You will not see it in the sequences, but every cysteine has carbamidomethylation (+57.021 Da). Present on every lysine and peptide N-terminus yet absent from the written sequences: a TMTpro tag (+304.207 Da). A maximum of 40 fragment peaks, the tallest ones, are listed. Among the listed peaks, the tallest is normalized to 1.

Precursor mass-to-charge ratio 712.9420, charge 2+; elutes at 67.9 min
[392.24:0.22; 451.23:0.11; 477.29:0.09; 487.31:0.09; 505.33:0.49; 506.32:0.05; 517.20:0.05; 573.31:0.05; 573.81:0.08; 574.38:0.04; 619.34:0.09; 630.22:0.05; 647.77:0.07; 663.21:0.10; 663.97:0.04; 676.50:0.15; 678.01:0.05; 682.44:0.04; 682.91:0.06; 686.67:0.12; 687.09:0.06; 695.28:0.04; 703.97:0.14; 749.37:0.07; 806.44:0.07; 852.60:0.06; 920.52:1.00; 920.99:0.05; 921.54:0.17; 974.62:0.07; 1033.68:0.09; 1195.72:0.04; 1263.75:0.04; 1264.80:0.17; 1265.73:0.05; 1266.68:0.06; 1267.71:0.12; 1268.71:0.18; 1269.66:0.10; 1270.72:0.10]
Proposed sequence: SIPFGPAK, 99%
Modifications: only the fixed ones | Formula: C55[13C]14H111N11[15N]4O16 | Calculated mass: 1423.8684 Da | Share of listed intensity explained: 56% | Bond coverage: 5 of 7 | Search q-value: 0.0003 | Protein: VanW family protein (KY5_5233, A0A291QEW3) | Protein positions: 640-647 | Taxon: Streptomyces formicae | Observed mass: 1423.869 Da | Residues whose order the peaks leave open: P3-F4, P6-A7
Marked peaks: 392.24 is b1, 451.23 is y1, 477.29 is a2, 487.31 is b2-H2O, 505.33 is b2, 506.32 is b2 iso1, 619.34 is y3, 676.50 is y4, 703.97 is precursor-H2O++, 749.37 is b4, 920.52 is y6, 974.62 is b7, 1033.68 is y7

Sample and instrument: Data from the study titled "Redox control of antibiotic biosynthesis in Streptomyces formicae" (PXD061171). Source species: Streptomyces formicae. Experimental condition: material: whole-cell biomass; medium: SFM agar; time: 5 days growth. The digesting enzyme was trypsin. Instrument: Orbitrap Eclipse, CID. Fragments were measured at unit resolution, so match them within 0.5 m/z.